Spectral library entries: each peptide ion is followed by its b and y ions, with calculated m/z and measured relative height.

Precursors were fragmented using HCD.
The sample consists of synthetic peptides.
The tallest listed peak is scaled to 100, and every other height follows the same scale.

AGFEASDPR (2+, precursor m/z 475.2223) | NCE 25
129.07	2	b2
175.12	1	y1
272.17	100	y2
276.13	13	b3
387.20	2	y3
405.18	10	b4
411.19	9	y7++
439.70	1	y8++
474.23	14	y4
476.21	6	b5
545.27	37	y5
674.31	31	y6
678.27	7	b7
821.38	3	y7
878.40	3	y8

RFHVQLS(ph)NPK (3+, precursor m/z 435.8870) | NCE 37
147.11	29	y1
221.12	16	b3++
244.17	49	y2
270.66	3	b4++
304.18	21	b2
334.68	29	b5++
358.21	5	y3
441.24	100	b3
540.30	48	b4
668.36	25	b5
781.45	2	b6

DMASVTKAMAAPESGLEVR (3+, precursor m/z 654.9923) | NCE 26
175.12	3	y1
247.07	16	b2
274.19	5	y2
318.11	8	b3
403.23	3	y3
405.14	3	b4
443.74	100	y8++
468.22	2	b9++
479.25	10	y9++
503.74	6	b10++
516.31	2	y4
539.26	3	b11++
573.34	9	y5
605.26	2	b6
660.37	20	y6
679.86	2	y13++
730.38	7	y14++
733.35	1	b7
779.92	3	y15++
789.41	9	y7
804.39	6	b8
823.43	13	y16++
858.95	16	y17++
886.46	48	y8
935.43	4	b9
957.50	4	y9
1006.47	8	b10
1028.54	3	y10
1077.51	12	b11
1159.58	1	y11
1230.61	1	y12

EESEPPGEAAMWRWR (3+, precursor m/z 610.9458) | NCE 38
175.12	15	y1
259.09	9	b2
346.12	2	b3
361.20	6	y2
453.23	6	y6++
488.75	12	y7++
553.27	3	y8++
581.78	16	y9++
630.31	100	y10++
678.84	89	y11++
703.38	1	y4
743.36	2	y12++
786.87	9	y13++
834.42	2	y5
851.39	2	y14++
905.46	2	y6
976.49	3	y7
1162.56	3	y9
1259.61	5	y10

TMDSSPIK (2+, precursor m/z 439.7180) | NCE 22
147.11	3	y1
233.10	22	b2
348.12	4	b3
357.25	4	y3
389.19	4	y7++
444.28	2	y4
531.31	10	y5
646.34	100	y6
777.38	10	y7

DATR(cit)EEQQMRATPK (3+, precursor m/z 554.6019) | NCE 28
147.11	2	y1
187.07	21	b2
244.17	17	y2
288.12	8	b3
352.20	1	y6++
416.23	3	y7++
480.26	9	y8++
544.78	27	y9++
572.35	2	y5
609.30	100	y10++
687.84	20	y11++
703.39	2	y6
738.37	24	y12++
831.45	3	y7
959.51	2	y8
1217.59	1	y10

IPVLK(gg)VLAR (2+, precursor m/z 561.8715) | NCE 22
175.12	6	y1
211.14	9	b2
246.16	10	y2
310.21	10	b3
359.24	3	y3
407.27	2	y6++
423.30	5	b4
456.80	8	y7++
458.31	7	y4
505.33	100	y8++
665.43	5	b5
700.45	12	y5
764.50	4	b6
813.53	16	y6
877.59	9	b7
912.60	17	y7
948.62	7	b8
1009.65	7	y8

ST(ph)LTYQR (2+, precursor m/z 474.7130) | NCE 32
175.12	14	y1
269.05	2	b2
303.18	9	y2
466.24	36	y3
567.29	100	y4
680.37	25	y5

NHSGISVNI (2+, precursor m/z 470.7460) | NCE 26
132.10	46	y1
246.14	79	y2
252.11	28	b2
298.64	7	b6++
345.21	4	y3
348.18	4	b7++
396.16	10	b4
405.20	3	b8++
509.25	59	b5
596.28	100	b6
695.35	61	b7
809.39	80	b8

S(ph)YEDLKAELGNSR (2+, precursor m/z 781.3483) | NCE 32
175.12	4	y1
262.15	3	y2
331.07	3	b2
376.19	2	y3
433.22	19	y4
437.74	9	y8++
460.11	2	b3
494.28	15	y9++
546.30	25	y5
551.80	16	y10++
575.14	4	b4
616.32	12	y11++
675.34	32	y6
697.85	12	y12++
746.38	100	y7
874.47	51	y8
987.56	18	y9
1102.59	27	y10
1231.63	4	y11

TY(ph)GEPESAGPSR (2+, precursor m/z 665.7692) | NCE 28
175.12	1	y1
345.08	40	b2
359.20	3	y3
400.70	6	y8++
402.11	13	b3
416.23	12	y4
487.26	6	y5
531.15	44	b4
574.29	11	y6
703.34	3	y7
757.24	2	b6
800.39	100	y8
915.31	2	b8
929.43	5	y9
986.45	38	y10
1229.48	2	y11